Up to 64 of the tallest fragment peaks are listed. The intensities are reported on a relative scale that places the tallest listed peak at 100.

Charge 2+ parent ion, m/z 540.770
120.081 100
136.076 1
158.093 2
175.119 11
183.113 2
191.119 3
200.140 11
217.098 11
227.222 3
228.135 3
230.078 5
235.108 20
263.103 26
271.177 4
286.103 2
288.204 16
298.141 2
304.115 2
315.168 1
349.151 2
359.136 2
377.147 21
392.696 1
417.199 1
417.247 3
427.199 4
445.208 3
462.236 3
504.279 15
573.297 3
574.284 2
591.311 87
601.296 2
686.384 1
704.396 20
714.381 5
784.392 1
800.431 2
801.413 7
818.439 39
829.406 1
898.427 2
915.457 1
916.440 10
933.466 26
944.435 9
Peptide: FDNISSELR
Match probability: 99%
Close rivals: none close
Mods: none
Chemical formula: C46H73N13O17
Calculated mass: 1079.5247 Da
Bond coverage: 8 of 8
Protein match: Zgc:55673 protein (lsm14b, A8E580)
Taxon: Danio rerio
Measured neutral mass: 1079.525 Da
Residues the ladder does not order: none
Ions assigned: 120.08 = imm. F | 158.09 = y(1)-NH3 | 175.12 = y(1) | 200.14 = int(NI-CO) | 228.14 = int(NI) | 230.08 = int(DN) | 235.11 = a(2) | 263.10 = b(2) | 271.18 = y(2)-NH3 | 286.10 = int(SSE-H2O) | 288.20 = y(2) | 304.12 = int(SSE) | 315.17 = int(NIS) | 349.15 = a(3) | 359.14 = b(3)-H2O | 377.15 = b(3) | 417.20 = int(ISSE) | 417.25 = y(3) | 504.28 = y(4) | 573.30 = y(5)-H2O | 574.28 = y(5)-NH3 | 591.31 = y(5) | 686.38 = y(6)-H2O | 704.40 = y(6) | 800.43 = y(7)-H2O | 801.41 = y(7)-NH3 | 818.44 = y(7) | 915.46 = y(8)-H2O | 916.44 = y(8)-NH3 | 933.47 = y(8)

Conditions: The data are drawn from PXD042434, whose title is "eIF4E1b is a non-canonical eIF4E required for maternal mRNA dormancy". Origin (species): Danio rerio. Digestion protease: trypsin. Note that fragmentation was by HCD.